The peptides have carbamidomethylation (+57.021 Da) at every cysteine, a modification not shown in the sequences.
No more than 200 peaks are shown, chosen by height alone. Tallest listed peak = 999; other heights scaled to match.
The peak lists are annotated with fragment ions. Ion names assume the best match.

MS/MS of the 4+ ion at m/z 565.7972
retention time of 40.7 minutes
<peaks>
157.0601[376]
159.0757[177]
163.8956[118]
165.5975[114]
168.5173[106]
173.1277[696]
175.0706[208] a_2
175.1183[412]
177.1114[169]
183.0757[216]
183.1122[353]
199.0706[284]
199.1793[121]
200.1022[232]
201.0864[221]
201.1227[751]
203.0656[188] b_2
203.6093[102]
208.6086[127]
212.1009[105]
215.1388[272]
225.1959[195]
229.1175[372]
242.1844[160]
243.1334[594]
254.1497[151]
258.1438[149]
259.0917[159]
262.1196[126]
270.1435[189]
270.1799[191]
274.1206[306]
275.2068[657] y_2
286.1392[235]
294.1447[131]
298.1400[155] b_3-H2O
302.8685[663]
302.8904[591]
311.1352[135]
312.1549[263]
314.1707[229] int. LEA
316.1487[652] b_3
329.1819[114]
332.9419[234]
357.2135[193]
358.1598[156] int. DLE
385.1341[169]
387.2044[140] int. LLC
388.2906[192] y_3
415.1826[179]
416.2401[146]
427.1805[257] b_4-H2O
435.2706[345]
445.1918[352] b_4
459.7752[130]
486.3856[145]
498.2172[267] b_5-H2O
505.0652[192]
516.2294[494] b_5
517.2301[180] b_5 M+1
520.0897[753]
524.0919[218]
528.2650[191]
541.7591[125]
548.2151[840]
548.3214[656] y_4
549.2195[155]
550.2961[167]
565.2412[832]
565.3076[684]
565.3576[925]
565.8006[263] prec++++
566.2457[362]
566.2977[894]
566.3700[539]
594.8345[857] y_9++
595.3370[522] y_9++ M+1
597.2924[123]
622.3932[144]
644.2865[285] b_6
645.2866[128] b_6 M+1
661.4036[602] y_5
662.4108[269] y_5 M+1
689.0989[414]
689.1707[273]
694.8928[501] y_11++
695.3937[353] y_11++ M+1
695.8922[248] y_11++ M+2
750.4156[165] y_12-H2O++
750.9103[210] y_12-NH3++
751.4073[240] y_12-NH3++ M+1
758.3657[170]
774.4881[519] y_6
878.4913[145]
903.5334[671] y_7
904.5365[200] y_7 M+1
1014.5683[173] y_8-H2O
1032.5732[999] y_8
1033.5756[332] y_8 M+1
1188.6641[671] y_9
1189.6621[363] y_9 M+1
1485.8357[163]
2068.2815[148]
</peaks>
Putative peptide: SDLEAQVESLREELLCLKK (confidence 90%)
Error: -8.1 ppm | Bonds covered: 14 of 18 | Order taken from the database: S1-D2, V7-E8, S9-L10

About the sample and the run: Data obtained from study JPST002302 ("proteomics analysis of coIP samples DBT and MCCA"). Sample organism: Mus musculus. Enzyme: trypsin. Instrument and fragmentation method: Q Exactive, HCD.